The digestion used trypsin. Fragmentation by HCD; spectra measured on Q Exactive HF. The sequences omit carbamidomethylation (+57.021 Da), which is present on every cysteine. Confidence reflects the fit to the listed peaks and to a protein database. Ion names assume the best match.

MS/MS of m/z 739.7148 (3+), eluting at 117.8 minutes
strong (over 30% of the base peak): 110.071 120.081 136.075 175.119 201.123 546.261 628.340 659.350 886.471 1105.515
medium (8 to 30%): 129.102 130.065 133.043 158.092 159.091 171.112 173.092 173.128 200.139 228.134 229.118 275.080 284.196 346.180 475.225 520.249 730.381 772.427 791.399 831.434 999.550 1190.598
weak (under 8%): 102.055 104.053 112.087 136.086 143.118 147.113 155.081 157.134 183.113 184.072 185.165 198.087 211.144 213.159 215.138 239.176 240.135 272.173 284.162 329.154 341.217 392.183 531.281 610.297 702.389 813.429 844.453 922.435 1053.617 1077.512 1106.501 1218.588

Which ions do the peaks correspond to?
{"102.055": "a1", "112.087": "R-17 immonium", "120.081": "F immonium", "133.043": "C(cam) immonium", "158.092": "y1-17", "175.119": "y1", "329.154": "y3-17", "341.217": "internal NLI", "346.180": "y3", "475.225": "y4", "520.249": "b4", "546.261": "y5", "659.350": "y6", "702.389": "a6", "730.381": "b6", "772.427": "y7", "813.429": "b7-18", "831.434": "b7", "886.471": "y8", "999.550": "y9", "1077.512": "a9", "1105.515": "b9", "1190.598": "a10", "1218.588": "b10"}

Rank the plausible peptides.
ERFSPLTCNLINLLAENGR, probability 99%